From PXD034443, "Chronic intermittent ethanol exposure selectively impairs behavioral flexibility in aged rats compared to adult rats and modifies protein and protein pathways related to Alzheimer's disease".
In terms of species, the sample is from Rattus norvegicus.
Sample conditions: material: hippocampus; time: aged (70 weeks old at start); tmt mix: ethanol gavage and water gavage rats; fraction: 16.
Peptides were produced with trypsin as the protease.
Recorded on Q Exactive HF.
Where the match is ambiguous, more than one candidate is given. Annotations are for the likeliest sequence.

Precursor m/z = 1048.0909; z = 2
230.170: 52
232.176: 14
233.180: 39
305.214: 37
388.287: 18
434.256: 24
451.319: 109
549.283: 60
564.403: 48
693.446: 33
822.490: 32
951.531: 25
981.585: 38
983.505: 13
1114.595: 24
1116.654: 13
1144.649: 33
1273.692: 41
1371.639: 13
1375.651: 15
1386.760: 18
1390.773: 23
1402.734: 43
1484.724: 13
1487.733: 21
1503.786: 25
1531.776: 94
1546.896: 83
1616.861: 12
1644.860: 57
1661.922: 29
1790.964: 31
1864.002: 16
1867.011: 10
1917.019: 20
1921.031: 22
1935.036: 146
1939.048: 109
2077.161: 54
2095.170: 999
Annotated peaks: {"451.319": "y_1 +K(+304.21)", "564.403": "y_2 +I", "693.446": "y_3 +E", "822.490": "y_4 +E", "951.531": "y_5 +E", "1114.595": "y_6 +Y", "1546.896": "y_7 +K(+304.21)", "1661.922": "y_8 +D", "434.256": "b_1 +(+304.21)-E", "549.283": "b_2 +D", "981.585": "b_3 +K(+304.21)", "1144.649": "b_4 +Y", "1273.692": "b_5 +E", "1402.734": "b_6 +E", "1531.776": "b_7 +E", "1644.860": "b_8 +I", "1116.654": "a_4", "1503.786": "a_7", "1616.861": "a_8", "2095.170": "p", "305.214": "cleaved tag"}
Peptide: (+304.21)-EDK(+304.21)YEEEIK(+304.21) 99%
Theoretical neutral mass: 2094.1666 Da
Precursor mass error: +0.3 ppm
Explained intensity: 74%
Bonds covered: 8 of 8